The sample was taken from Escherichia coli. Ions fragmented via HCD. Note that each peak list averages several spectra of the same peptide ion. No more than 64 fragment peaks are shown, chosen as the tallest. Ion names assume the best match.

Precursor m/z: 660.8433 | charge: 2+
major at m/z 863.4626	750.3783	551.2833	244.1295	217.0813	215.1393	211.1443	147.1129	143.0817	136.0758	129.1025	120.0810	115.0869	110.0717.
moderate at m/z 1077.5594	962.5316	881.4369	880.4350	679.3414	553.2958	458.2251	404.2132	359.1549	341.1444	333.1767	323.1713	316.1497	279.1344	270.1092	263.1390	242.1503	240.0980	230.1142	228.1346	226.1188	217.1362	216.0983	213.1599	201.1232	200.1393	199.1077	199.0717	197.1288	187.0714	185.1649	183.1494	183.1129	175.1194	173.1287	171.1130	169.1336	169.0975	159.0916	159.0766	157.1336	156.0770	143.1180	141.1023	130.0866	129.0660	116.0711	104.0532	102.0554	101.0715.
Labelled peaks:
- 147.1129: y1 +K
- 333.1767: y3 +GE
- 404.2132: y4 +A
- 551.2833: y5 +F
- 679.3414: y6 +Q
- 750.3783: y7 +A
- 863.4626: y8 +L
- 962.5316: y9 +V
- 1077.5594: y10 +D
- 143.0817: b2 +AA
- 244.1295: b3 +T
- 359.1549: b4 +D
- 458.2251: b5 +V
- 129.1025: y1-H2O
- 130.0866: y1-NH3
- 316.1497: y3-NH3
- 226.1188: b3-H2O
- 341.1444: b4-H2O
- 553.2958: b6-H2O
- 115.0869: a2
- 129.0660: int AG
- 159.0766: int GE-CO
- 185.1649: int VL-CO
- 187.0714: int GE
- 199.0717: int TD-H2O
- 213.1599: int VL
- 217.0813: int TD
- 101.0715: imm. Q
- 102.0554: imm. E
- 120.0810: imm. F
Leading candidate: AATDVLAQFAGEK (0.99)
Intensity explained: 56%
Bonds covered: 10 of 12